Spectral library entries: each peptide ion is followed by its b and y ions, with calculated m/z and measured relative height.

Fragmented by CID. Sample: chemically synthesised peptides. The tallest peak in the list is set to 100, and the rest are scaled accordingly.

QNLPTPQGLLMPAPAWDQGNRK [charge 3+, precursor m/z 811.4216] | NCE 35
243.109 1 b2
301.672 2 y5++
356.193 5 b3
536.270 7 y9++
571.789 1 y10++
602.337 3 y5
620.315 19 y11++
651.346 1 b6
685.835 12 y12++
717.364 2 y6
742.377 8 y13++
779.405 9 b7
798.919 6 y14++
827.430 9 y15++
891.459 3 y16++
939.986 48 y17++
949.510 1 b9
974.480 2 y8
990.510 5 y18++
1039.036 100 y19++
1062.594 2 b10
1071.533 5 y9
1095.578 17 y20++
1142.570 2 y10
1143.576 4 b21++
1152.599 2 y21++
1193.635 1 b11
1239.623 8 y11

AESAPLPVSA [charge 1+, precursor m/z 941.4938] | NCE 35
359.156 1 b4
373.208 51 y4
456.209 1 b5
486.292 2 y5
569.293 29 b6
583.345 100 y6
654.382 21 y7
666.346 1 b7
741.414 26 y8
765.414 56 b8
852.446 46 b9
870.457 5 y9

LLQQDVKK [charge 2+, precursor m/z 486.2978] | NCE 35
147.113 7 y1
227.175 24 b2
275.208 8 y2
355.234 21 b3
373.214 34 y6++
374.276 19 y3
413.245 2 b7++
429.756 64 y7++
598.320 14 b5
617.362 37 y5
697.388 13 b6
745.420 100 y6
825.483 6 b7
858.504 8 y7

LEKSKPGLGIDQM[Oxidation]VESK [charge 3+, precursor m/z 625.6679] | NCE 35
234.145 10 y2
243.134 8 b2
363.187 2 y3
371.229 2 b3
427.261 4 b8++
455.771 1 b9++
458.261 2 b4
462.256 2 y4
483.234 2 y8++
512.313 6 b10++
568.287 2 y10++
569.827 19 b11++
586.356 4 b5
609.291 5 y5
645.324 17 y12++
707.374 4 b13++
709.371 6 y13++
737.350 12 y6
740.430 4 b7
752.887 43 y14++
756.908 5 b14++
816.935 100 y15++
821.429 29 b15++
852.377 19 y7
853.514 12 b8
864.945 5 b16++
881.456 11 y16++
910.536 4 b9
965.461 2 y8
1022.482 7 y9
1023.620 5 b10
1289.641 4 y12

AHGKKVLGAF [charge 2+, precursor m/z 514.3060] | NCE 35
166.086 11 y1
209.103 53 b2
237.123 4 y2
266.125 4 b3
294.145 2 y3
317.700 1 y6++
367.737 7 b7++
394.220 3 b4
396.248 25 b8++
407.229 8 y4
410.258 2 y8++
431.767 100 b9++
478.787 57 y9++
506.297 36 y5
522.315 4 b5
621.383 8 b6
634.392 10 y6
734.467 22 b7
762.487 10 y7
791.489 6 b8
819.509 98 y8
862.526 5 b9

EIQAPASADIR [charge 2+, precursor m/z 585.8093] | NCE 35
175.119 2 y1
243.134 1 b2
288.203 5 y2
316.672 2 y6++
365.198 3 y7++
371.193 6 b3
400.717 1 y8++
403.230 5 y3
442.230 14 b4
464.746 13 y9++
474.267 5 y4
521.288 3 y10++
561.299 5 y5
632.336 2 y6
729.389 100 y7
800.426 20 y8
883.416 2 b9
928.485 8 y9

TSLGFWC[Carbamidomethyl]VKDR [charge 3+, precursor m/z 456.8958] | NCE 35
189.087 9 b2
432.213 4 y6++
506.261 7 b5
534.258 68 y8++
590.800 100 y9++
634.316 9 y10++

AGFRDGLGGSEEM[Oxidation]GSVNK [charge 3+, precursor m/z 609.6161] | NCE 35
261.156 12 y2
326.160 2 y6++
359.188 1 b7++
360.224 4 y3
387.698 2 b8++
390.681 3 y7++
416.209 2 b9++
432.235 3 b4
447.256 4 y4
455.203 3 y8++
459.725 4 b10++
498.719 5 y9++
504.278 15 y5
524.246 11 b11++
527.229 5 y10++
547.262 7 b5
555.740 10 y11++
588.768 20 b12++
604.284 1 b6
640.793 2 y13++
651.313 11 y6
662.285 12 b13++
690.796 3 b14++
698.306 4 y14++
717.368 12 b7
734.312 7 b15++
774.389 15 b8
776.357 3 y15++
780.356 16 y7
783.846 100 b16++
831.411 9 b9
840.868 9 b17++
849.891 8 y16++
878.402 2 y17++
909.398 5 y8
918.443 4 b10
996.430 2 y9
1047.485 3 b11
1053.452 1 y10

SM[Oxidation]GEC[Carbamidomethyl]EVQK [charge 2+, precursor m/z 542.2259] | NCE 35
235.075 22 b2
275.171 7 y2
292.096 3 b3
332.160 2 y5++
374.240 7 y3
421.139 10 b4
425.192 3 y7++
498.710 19 y8++
503.282 12 y4
581.169 7 b5
663.313 25 y5
710.212 5 b6
792.356 6 y6
809.280 8 b7
849.377 100 y7
937.339 14 b8